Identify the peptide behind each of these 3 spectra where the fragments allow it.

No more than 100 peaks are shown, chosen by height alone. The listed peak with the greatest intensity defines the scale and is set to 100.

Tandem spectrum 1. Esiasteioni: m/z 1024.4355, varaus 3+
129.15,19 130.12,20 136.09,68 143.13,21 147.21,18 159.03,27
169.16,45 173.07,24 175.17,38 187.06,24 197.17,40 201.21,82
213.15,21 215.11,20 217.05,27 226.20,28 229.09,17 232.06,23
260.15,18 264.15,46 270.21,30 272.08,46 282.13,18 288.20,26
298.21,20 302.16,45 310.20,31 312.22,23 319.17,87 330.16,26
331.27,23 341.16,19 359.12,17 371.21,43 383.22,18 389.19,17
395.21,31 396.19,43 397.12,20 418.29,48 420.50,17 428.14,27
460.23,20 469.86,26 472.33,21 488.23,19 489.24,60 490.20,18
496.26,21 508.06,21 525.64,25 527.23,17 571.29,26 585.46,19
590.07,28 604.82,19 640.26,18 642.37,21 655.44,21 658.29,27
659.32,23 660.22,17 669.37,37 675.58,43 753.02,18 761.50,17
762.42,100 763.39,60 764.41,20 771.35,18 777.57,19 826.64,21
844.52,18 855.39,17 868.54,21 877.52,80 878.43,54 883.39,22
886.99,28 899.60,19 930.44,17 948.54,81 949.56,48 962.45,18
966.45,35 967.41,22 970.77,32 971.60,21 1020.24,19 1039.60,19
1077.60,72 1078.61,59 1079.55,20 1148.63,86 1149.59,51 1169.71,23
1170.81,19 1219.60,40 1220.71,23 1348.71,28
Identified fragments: y7+ (762.42), y3+ (319.17), y11+ (1148.63), a2+ (201.21), y9+ (948.54), y8+ (877.52), y10+ (1077.60), y7+ 13C (763.39), y5+ (489.24), y10+ 13C (1078.61), y8+ 13C (878.43), y11+ 13C (1149.59), y9+ 13C (949.56), y4+ (418.29), y6+ (675.58), b3+ (396.19), y12+ (1219.60), y1+ (175.17), b6-H2O+ (669.37), b9-H3PO4+ (966.45), b4-H3PO4+ (395.21), y13+ (1348.71), immonium W (159.03), y12+ 13C (1220.71), y2+ (232.06), b9-H3PO4+ 13C (967.41), y5-NH3+ (472.33), b3-H3PO4+ (298.21), y5+ 13C (490.20), b18++ (962.45), b2+ (229.09)
Plausible peptides:
* LDS[Phospho]PPPS[Phospho]PITEASEAAEAAEADSWAVSGR [uncertain]
* LDS[Phospho]PPPSPITEAS[Phospho]EAAEAAEADSWAVSGR [outside chance]
* LDS[Phospho]PPPSPIT[Phospho]EASEAAEAAEADSWAVSGR [outside chance]
Same sequence; the site is what is uncertain.
Organism: Mus musculus

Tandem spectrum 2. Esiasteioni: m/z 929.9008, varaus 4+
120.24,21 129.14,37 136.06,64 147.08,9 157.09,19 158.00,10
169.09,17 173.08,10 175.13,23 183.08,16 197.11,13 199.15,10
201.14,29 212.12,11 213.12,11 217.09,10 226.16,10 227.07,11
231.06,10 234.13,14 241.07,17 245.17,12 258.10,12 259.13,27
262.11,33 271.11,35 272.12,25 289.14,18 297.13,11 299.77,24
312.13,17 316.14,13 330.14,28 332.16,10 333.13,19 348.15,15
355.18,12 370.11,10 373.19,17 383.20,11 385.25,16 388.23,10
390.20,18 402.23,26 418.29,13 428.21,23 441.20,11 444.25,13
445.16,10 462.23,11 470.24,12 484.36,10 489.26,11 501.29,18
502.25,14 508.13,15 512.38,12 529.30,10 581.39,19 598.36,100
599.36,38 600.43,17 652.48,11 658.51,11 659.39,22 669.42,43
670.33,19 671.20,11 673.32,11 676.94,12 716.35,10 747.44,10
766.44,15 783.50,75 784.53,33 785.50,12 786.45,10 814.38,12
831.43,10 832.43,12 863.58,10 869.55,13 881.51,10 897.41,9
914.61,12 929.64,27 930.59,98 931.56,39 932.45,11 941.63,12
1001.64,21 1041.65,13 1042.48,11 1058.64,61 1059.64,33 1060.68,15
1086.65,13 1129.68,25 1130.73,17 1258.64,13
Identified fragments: y5+ (598.36), y7+ (783.50), y10+ (1058.64), y6+ (669.42), y5+ 13C (599.36), a2+ (129.14), b3+ (271.11), y10+ 13C (1059.64), y7+ 13C (784.53), y3+ (402.23), y11+ (1129.68), y1+ (175.13), immonium F (120.24), y9+ (1001.64), y6+ 13C (670.33), y5-NH3+ (581.39), b2+ (157.09), y2+ (289.14), a4+ (390.20), y4+ (501.29), y11+ 13C (1130.73), y3-NH3+ (385.25), y7-NH3+ or b14-H3PO4++ (766.44), b4+ (418.29), y12+ (1258.64), b5+ (489.26), y4-NH3+ (484.36), b7+ (747.44)
Plausible peptides:
* GVNFAEEPMRSDS[Phospho]ENGEEEEAAEAGAFNAPVINR [uncertain]
* GVNFAEEPMRS[Phospho]DSENGEEEEAAEAGAFNAPVINR [outside chance]
Same sequence; the site is what is uncertain.
Organism: Mus musculus

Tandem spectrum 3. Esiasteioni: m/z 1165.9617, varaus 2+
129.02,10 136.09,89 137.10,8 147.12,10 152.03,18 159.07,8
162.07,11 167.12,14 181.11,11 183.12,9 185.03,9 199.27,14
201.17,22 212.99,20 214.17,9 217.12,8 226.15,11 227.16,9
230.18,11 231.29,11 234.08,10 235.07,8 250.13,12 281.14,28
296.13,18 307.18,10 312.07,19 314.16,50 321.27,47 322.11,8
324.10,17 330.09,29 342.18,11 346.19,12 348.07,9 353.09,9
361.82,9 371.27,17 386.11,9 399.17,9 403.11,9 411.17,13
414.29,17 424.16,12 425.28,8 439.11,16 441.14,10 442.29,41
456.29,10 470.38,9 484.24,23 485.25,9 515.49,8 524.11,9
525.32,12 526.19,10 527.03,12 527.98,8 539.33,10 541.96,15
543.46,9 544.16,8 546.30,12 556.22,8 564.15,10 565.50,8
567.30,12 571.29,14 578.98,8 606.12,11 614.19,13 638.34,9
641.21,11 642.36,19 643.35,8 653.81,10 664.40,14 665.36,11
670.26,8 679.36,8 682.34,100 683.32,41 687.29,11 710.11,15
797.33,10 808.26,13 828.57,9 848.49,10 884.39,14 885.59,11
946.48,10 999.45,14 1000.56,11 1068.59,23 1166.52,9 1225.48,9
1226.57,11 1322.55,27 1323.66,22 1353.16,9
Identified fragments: y6+ (682.34), immonium Y (136.09), y3+ (321.27), y6+ 13C (683.32), b5+ or y4+ (484.24), b2+ (201.17), b7+ (642.36), y8+ (884.39), y9+ (999.45), y6-H2O+ (664.40), b6-H2O+ or y5-H2O+ (567.30), y9+ 13C (1000.56), y1+ (147.12), a5+ (456.29), y2+ (234.08), y7+ (797.33), b2-H2O+ (183.12), y11+ (1225.48), y2-NH3+ (217.12), b7+ 13C (643.35)
Plausible peptides:
* EAAPDTGAEPS[Phospho]PEDSDPTYSSK [secure]
Formula: C93H140N23O45P
Theoretical neutral mass: 2329.9111 Da
Mass error: -1.0 ppm
Organism: Mus musculus
Order taken from the database: E1-A2, A3-G7, A8-S11, P12-E13, P17-Y19

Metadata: Organism: Mus musculus. Instrument = Orbitrap Fusion Lumos. Expect fragment mass errors of up to 0.5 m/z.